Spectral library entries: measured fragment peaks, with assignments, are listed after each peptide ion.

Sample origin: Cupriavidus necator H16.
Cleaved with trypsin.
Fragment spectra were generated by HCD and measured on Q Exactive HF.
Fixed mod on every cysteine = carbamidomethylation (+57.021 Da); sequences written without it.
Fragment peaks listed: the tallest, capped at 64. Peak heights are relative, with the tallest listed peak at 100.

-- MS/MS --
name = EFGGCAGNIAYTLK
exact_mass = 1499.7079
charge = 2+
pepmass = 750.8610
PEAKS
110.072/12
115.050/6 "int. GG"
120.081/26 "imm(F)"
129.102/13 "y1-H2O+"
130.086/10 "y1-NH3+"
132.077/13
133.043/29 "imm(C(cam))"
133.061/6
147.113/29 "y1+"
175.119/6
184.072/9
185.165/5
187.144/4 "int. TL-CO"
205.098/4 "int. FG"
210.403/9
213.160/5
215.139/4 "int. TL"
218.060/4 "int. GC"
221.129/4
231.113/36
232.075/5 "int. CA"
247.086/5
249.124/100 "a2+"
255.109/11
259.108/51 "b2-H2O+"
260.197/21 "y2+"
275.081/17 "int. GGC"
277.119/17 "b2+"
288.134/15
316.129/27 "b3-H2O+"
336.156/4 "int. AYT"
345.156/10
346.118/5 "int. GGCA"
356.193/8 "int. AGNI"
361.245/46 "y3+"
373.151/27 "b4-H2O+"
390.177/43
408.188/4
439.209/5
442.172/29
513.210/15
524.308/39 "y4+"
533.182/14 "b5-H2O+"
555.784/6 "y10++"
595.346/52 "y5+"
604.221/6 "b6-H2O+"
630.267/4
665.338/8
686.346/26 "y13++"
691.335/5
708.429/20 "y6+"
780.368/7
822.472/18 "y7+"
861.478/4 "y8-H2O+"
862.469/5 "y8-NH3+"
877.415/5
879.494/97 "y8+"
888.367/13 "b9-H2O+"
950.531/77 "y9+"
1042.549/5
1093.538/4 "y10-NH3+"
1110.562/23 "y10+"
1167.582/20 "y11+"
1224.605/62 "y12+"
Match probability: 0.99

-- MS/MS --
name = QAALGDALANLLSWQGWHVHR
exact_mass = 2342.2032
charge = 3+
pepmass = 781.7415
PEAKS
169.134/24
172.108/30 "a2+"
175.119/55 "y1+"
185.129/25 "int. AL"
197.129/42
199.181/58
200.103/53 "b2+"
201.124/17 "int. LS"
217.119/22
227.176/41
232.140/34
253.130/19 "b3-H2O+"
254.114/21 "b3-NH3+"
271.140/51 "b3+"
284.197/36
286.140/23 "int. LGD"
312.178/44 "y2+"
339.203/22
357.177/18 "int. ALGD"
389.219/18
403.270/18
404.189/31
411.245/22 "y3+"
460.256/27
486.294/28
548.306/37 "y4+"
573.340/19
576.238/38
666.380/21
675.306/50
678.885/18
705.377/17
735.429/23
767.401/17
774.374/34 "y6-NH3+"
775.739/42 "precursor-H2O+++"
783.476/19
791.406/53 "y6+"
802.417/34 "y13++"
819.346/19
820.334/44
859.460/24
875.422/69
876.424/76
894.477/36 "y15++"
907.461/25 "b10-H2O+"
919.466/37 "y7+"
952.490/19
980.502/75 "y17++"
988.505/35
989.509/63
1020.551/18 "b11-H2O+"
1037.045/24 "y18++"
1059.545/36
1060.547/64
1072.566/25 "y19++"
1105.541/38 "y8+"
1130.582/32
1131.583/64
1192.577/100 "y9+"
1305.663/48 "y10+"
1334.668/22
1335.675/76
1532.783/18 "y12+"
Match probability: 0.99

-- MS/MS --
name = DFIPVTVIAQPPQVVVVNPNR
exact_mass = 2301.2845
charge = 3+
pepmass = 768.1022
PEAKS
159.092/5
169.134/8 "int. PV-CO"
171.113/5
175.119/6 "y1+"
185.165/7 "int. VI-CO"
197.129/8 "int. PV"
199.181/4
201.124/15 "int. VT"
213.160/5 "int. VI"
226.119/8 "int. QP"
229.118/8
235.108/41 "a2+"
249.160/12
261.156/5
263.103/52 "b2+"
268.165/5
280.165/12 "int. PVT-H2O"
298.176/15 "int. PVT"
300.155/5
313.187/4 "int. IAQ"
323.171/12 "int. QPP"
339.203/5
369.250/4
376.186/8 "b3+"
379.234/12
385.244/4 "int. TVIA"
386.215/10 "y3+"
397.245/20 "int. PVTV"
418.265/4
422.240/9 "int. PPQV"
500.257/15 "y4+"
510.329/16 "int. PVTVI"
521.308/7 "int. PPQVV"
561.327/6 "y10++"
563.356/5
581.366/10 "int. PVTVIA"
588.375/5
598.392/4
599.326/21 "y5+"
609.851/100 "y11++"
659.408/5
691.412/5
698.395/32 "y6+"
709.423/20
727.361/4
797.463/33 "y7+"
824.435/5
826.431/5
833.078/7
875.482/8
896.532/16 "y8+"
1012.563/7
1024.598/4 "y9+"
1035.514/19
1037.532/14
1041.522/5
1121.645/22 "y10+"
1148.598/10
1154.608/4
1171.636/9
1218.696/69 "y11+"
1346.755/9 "y12+"
1417.792/12 "y13+"
1530.886/4 "y14+"
Match probability: 0.99

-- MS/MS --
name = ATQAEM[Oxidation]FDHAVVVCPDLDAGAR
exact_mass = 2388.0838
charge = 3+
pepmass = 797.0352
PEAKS
171.113/7 "int. AV"
173.092/6 "b2+"
175.119/7 "y1+"
187.108/5
209.721/12
213.087/5 "int. PD"
218.150/13
260.106/7 "int. VC"
270.182/5 "int. AVV"
283.141/9 "b3-H2O+"
289.187/8
301.151/5 "b3+"
318.147/8
360.224/7
374.215/23 "y4+"
407.707/18 "y8++"
417.216/10
471.258/6
487.723/15 "y9++"
489.237/6 "y5+"
523.225/4
524.216/4 "b9++"
545.736/5
559.731/10 "b10++"
595.269/9
602.327/14 "y6+"
609.264/6 "b11++"
649.794/5 "b12-H2O++"
650.396/8
659.302/4
717.353/8 "y7+"
759.436/4
764.362/5
764.855/4
776.342/4
787.342/5
787.841/6
813.414/5
814.406/100 "y8+"
862.438/4
887.495/10
917.381/5
923.409/5
929.356/4
944.930/5 "y17++"
947.374/4
974.436/43 "y9+"
1012.979/5 "y19-CH4SO++"
1016.556/6
1021.015/4
1044.981/14 "y19++"
1073.505/31 "y10+"
1076.410/4
1096.528/4
1100.995/5
1109.513/4
1118.455/11 "b10+"
1172.576/18 "y11+"
1176.579/15
1217.527/24 "b11+"
1271.642/6 "y12+"
1275.644/6
1316.596/18 "b12+"
1415.665/12 "b13+"
Match probability: 0.99

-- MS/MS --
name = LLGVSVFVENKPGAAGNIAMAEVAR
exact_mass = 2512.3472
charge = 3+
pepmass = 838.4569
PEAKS
175.119/6 "y1+"
198.087/3
199.181/34 "a2+"
209.817/5
217.065/3
226.119/9 "int. PGA"
227.176/25 "b2+"
243.145/9 "int. NK"
244.129/4 "int. GVS"
245.059/4
247.144/5 "int. VF"
262.086/25
270.181/5 "int. LGV"
284.197/35 "b3+"
297.156/10 "int. PGAA"
325.187/5
334.176/6 "int. SVF"
337.150/5
339.203/6
345.224/4 "y3+"
354.177/4 "int. PGAAG"
355.270/21 "a4+"
361.154/31
372.188/4 "int. ENK"
383.266/6 "b4+"
433.244/4 "int. VSVF"
452.287/13 "b5-H2O+"
470.297/5 "b5+"
474.267/3 "y4+"
545.304/5 "y5+"
601.298/5
618.322/3
664.343/11 "y14++"
676.343/10 "y6+"
677.331/4
728.391/7 "y15++"
738.885/5
747.382/23 "y7+"
785.411/10 "y16++"
824.905/6
849.934/13 "y17++"
860.468/5 "y8+"
881.447/4
881.952/5
899.464/17 "y18++"
954.980/8
964.492/5 "y19-NH3++"
973.003/38 "y19++"
1022.538/12 "y20++"
1028.518/5
1031.531/16 "y10+"
1057.542/8 "y21-NH3++"
1066.052/41 "y21++"
1068.535/6
1077.043/100
1102.565/10 "y11+"
1115.590/3 "y22++"
1126.579/7
1135.591/3 "y23-NH3++"
1144.097/25 "y23++"
1193.522/5
1230.629/6 "y13+"
1327.680/98 "y14+"
1455.771/4 "y15+"
Match probability: 0.99